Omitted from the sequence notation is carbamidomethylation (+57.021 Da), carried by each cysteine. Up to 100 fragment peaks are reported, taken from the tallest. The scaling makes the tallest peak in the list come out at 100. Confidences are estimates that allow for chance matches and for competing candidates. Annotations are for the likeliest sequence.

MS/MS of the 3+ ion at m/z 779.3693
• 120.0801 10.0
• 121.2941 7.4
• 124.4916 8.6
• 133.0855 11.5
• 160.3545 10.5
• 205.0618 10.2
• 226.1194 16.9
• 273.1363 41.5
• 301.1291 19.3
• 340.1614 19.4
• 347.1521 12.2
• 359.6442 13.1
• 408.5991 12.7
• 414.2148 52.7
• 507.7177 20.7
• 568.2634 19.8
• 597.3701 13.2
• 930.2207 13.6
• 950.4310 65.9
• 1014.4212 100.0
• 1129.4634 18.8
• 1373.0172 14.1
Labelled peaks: 1014.4212 [y(8)], 507.7177 [y(8)++], 1129.4634 [y(9) +D], 301.1291 [b(2) +NW], 414.2148 [b(3) +L], 950.4310 [y(8)-CH4SO], 273.1363 [a(2)], 226.1194 [int(PQ)], 340.1614 [int(PQN)], 120.0801 [immonium F]
Candidate peptides:
1. NWLIEVPQNLDPMTDM[Oxidation]FEK, probability 30%
2. NWLIEVPQNLDPM[Oxidation]TDMFEK, probability 30%
The peaks do not settle the modification site.
Observed mass: 2335.086 Da

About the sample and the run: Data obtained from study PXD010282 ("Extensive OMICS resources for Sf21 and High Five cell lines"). Species listed for the study: Spodoptera frugiperda and Trichoplusia ni. Conditions of this sample: strain: High Five; material: cells; extract: tryptic peptides, high pH reversed-phase prefractionated; method: MaxQuant Andromeda peak list, HCD FTMS. Digested with trypsin. Fragment peaks have been charge-reduced to 1+ wherever their charge could be determined.